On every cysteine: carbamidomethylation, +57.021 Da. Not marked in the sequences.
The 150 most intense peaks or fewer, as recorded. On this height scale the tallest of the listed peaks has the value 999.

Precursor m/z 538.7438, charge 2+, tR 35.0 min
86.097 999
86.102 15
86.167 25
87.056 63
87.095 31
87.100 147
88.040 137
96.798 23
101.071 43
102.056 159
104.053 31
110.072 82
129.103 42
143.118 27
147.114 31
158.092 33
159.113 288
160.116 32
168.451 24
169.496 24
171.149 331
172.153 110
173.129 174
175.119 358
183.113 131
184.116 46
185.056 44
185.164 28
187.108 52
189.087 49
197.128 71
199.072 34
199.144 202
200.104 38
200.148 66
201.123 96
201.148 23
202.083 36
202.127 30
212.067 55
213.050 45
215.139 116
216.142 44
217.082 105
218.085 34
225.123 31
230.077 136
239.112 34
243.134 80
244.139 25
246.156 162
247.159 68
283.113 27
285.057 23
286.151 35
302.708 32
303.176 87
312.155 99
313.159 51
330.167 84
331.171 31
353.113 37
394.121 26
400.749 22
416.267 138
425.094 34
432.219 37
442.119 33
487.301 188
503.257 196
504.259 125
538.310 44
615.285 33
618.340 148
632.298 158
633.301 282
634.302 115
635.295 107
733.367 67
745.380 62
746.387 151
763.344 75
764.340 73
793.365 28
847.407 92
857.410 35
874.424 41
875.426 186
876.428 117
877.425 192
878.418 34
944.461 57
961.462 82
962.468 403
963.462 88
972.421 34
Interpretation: DNNDMALQR
How sure: very high
Other contenders: nothing close
Formula: C41H69N15O17S; Precursor mass error: +1.3 ppm; Explained intensity: 31%; Bonds covered: 8 of 8; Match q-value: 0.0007; Order taken from the database: none
Fragment matches: 86.10 is L/I immonium, 175.12 is y1, 487.30 is y4, 618.34 is y5, 416.27 is y3, 88.04 is a1, 230.08 is b2, 847.41 is y7, 303.18 is y2, 961.46 is y8, 733.37 is y6, 87.06 is N immonium, 212.07 is b2-H2O, 213.05 is b2-NH3, 101.07 is Q immonium, 202.08 is a2, 286.15 is y2-NH3, 158.09 is y1-NH3, 442.12 is b4-NH3, 104.05 is M immonium
Another precursor seems to contribute: ISEIEAQER/2 at m/z 537.78, with 201.12 is b2, 330.17 is b3, 432.22 is y3, 503.26 is y4, 632.30 is y5, 745.38 is y6, 874.42 is y7

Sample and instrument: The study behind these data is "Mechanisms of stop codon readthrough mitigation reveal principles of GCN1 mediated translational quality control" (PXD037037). Organisms in this study: Caenorhabditis elegans and Homo sapiens. Proteolytic enzyme: trypsin. Precursors were fragmented using HCD; instrument: Q Exactive HF.